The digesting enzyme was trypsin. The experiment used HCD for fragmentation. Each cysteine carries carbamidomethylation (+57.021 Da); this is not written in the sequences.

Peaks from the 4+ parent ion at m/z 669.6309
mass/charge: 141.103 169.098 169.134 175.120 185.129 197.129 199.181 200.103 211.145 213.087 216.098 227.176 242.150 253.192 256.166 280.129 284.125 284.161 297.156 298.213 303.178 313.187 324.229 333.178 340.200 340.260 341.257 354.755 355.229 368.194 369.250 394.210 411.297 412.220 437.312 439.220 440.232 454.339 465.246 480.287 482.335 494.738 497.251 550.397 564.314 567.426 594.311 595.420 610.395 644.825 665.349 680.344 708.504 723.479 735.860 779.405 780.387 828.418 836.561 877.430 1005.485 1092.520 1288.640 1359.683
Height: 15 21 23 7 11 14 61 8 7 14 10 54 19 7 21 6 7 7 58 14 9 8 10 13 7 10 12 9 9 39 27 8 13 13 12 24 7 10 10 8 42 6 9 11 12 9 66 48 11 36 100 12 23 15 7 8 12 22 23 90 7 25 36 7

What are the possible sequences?
LLLAALLQLAPAQAPVSQPDAPGHQR (0.99)

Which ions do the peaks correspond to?
141.103 → int. AP-CO
169.098 → int. AP
169.134 → int. PV-CO
175.120 → y1+
185.129 → int. LA
197.129 → int. PV
199.181 → a2+
200.103 → int. AQ
213.087 → int. PD
216.098 → int. SQ
227.176 → b2+
242.150 → int. LQ
256.166 → int. LAA
284.125 → int. PDA
284.161 → int. PVS
297.156 → int. PAQ
298.213 → int. LLA
303.178 → y2+
313.187 → int. QLA
333.178 → y6++
340.260 → b3+
368.194 → int. APAQ
369.250 → int. LLAA
411.297 → b4+
412.220 → int. PVSQ
439.220 → y8++
454.339 → a5+
465.246 → int. PAQAP
482.335 → b5+
494.738 → y9-NH3++
564.314 → int. PAQAPV
567.426 → a6+
594.311 → y5+
595.420 → b6+
644.825 → y12++
665.349 → y6+
680.344 → y13++
708.504 → b7+
735.860 → y14-NH3++
828.418 → y16++
836.561 → b8+
877.430 → y8+
1005.485 → y9+
1092.520 → y10+
1288.640 → y12+
1359.683 → y13+

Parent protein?
Vascular endothelial growth factor B (VEGFB, P49765), residues 8 to 33.

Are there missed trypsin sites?
No.